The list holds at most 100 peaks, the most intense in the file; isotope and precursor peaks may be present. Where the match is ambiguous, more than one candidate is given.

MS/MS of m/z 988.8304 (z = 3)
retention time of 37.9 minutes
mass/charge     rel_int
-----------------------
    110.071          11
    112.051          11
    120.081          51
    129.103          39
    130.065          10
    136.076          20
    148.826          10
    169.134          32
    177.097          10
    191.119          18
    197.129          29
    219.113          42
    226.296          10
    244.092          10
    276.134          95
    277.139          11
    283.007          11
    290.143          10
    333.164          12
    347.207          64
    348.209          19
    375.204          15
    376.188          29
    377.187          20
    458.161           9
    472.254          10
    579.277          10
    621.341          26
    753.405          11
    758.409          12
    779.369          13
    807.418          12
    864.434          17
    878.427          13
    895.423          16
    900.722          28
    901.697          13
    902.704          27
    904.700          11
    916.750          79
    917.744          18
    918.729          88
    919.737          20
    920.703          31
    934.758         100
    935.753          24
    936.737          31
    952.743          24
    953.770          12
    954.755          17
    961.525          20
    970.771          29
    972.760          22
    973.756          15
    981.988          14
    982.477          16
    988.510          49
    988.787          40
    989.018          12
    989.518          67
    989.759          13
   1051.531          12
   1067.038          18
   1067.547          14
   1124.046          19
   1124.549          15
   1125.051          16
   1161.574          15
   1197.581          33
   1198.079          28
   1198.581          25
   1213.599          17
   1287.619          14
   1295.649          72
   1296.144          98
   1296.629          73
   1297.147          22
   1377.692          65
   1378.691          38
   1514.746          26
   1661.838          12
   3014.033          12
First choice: FAGVPVFNGLTAEFHPTQMIADTLTMR
Chance of being right: 99%
Modifications: none
Elemental formula: C134H206N34O38S2
Explained intensity: 41%
Measured neutral mass: 2963.469 Da
Stretches of unproven order: F1-A2, G9-L10, T11-E13, P16-Q18, M19-I20, A21-D22, T23-R27
Marked peaks: 621.341 (y5+), 807.418 (y7+), 1051.531 (y9+), 1377.692 (y12+), 1514.746 (y13+), 1661.838 (y14+), 981.988 (y17++), 1067.038 (y19++), 1124.046 (y20++), 1197.581 (y21++), 1295.649 (y23++), 219.113 (b2+), 276.134 (b3+), 375.204 (b4+), 472.254 (b5+), 1161.574 (y10-H2O+), 191.119 (a2+), 347.207 (a4+), 110.071 (immonium H), 120.081 (immonium F), 277.139 (b3+ 13C), 348.209 (a4+ 13C), 1067.547 (y19++ 13C), 1124.549 (y20++ 13C), 1125.051 (y20++ 13C2), 1198.079 (y21++ 13C), 1198.581 (y21++ 13C2), 1296.144 (y23++ 13C), 1378.691 (y12+ 13C)

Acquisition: Digest: trypsin. The instrument was Orbitrap Exploris 480, and the fragmentation method was HCD.